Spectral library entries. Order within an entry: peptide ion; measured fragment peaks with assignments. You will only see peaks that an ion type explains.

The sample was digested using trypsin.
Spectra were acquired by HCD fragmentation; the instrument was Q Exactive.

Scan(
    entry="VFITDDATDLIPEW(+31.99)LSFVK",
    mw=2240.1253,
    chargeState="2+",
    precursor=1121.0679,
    msms=[(1037.531, 100, "y8"), (247.144, 57, "b2"), (593.366, 40, "y5"), (219.149, 32, "a2"), (445.172, 25, "internal-PEW(+31.99)"), (558.255, 19, "internal-IPEW(+31.99)"), (480.282, 19, "y4"), (120.081, 17, "immonium F"), (1150.616, 17, "y9"), (1019.520, 12, "y8-H2O"), (360.228, 10, "b3"), (227.103, 10, "internal-PE"), (978.441, 9, "b9"), (215.139, 9, "internal-IT"), (403.145, 9, "internal-TDDA"), (845.397, 9, "b8-H2O"), (811.436, 9, "y6"), (1479.777, 7, "y12"), (1378.730, 7, "y11"), (645.286, 7, "internal-PEW(+31.99)LS"), (246.181, 6, "y2"), (332.109, 6, "internal-TDD"), (427.160, 6, "internal-PEW(+31.99)-H2O"), (393.250, 6, "y3"), (1263.707, 6, "y10"), (330.169, 6, "internal-ITD"), (461.275, 6, "b4"), (147.113, 5, "y1"), (762.364, 5, "b7"), (744.353, 5, "b7-H2O"), (792.355, 5, "internal-PEW(+31.99)LSF"), (332.161, 5, "internal-W(+31.99)L")]
)
Conf.: 90%

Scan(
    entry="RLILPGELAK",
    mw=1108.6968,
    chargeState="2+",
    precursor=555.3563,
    msms=[(779.478, 100, "b7"), (129.102, 59, "y1-H2O"), (147.113, 57, "y1"), (218.150, 40, "y2"), (496.359, 30, "b4"), (130.087, 30, "y1-NH3"), (892.563, 28, "b8"), (935.602, 25, "y9-H2O"), (963.602, 24, "b9"), (284.126, 15, "internal-PGE"), (331.235, 15, "y3"), (650.439, 14, "b6"), (864.565, 14, "a8"), (614.355, 11, "y6"), (200.140, 11, "y2-H2O"), (751.487, 11, "a7"), (546.354, 6, "p-H2O++"), (397.212, 6, "internal-LPGE"), (201.124, 6, "y2-NH3"), (468.367, 5, "a4"), (546.846, 5, "p-NH3++")]
)
Conf.: 99%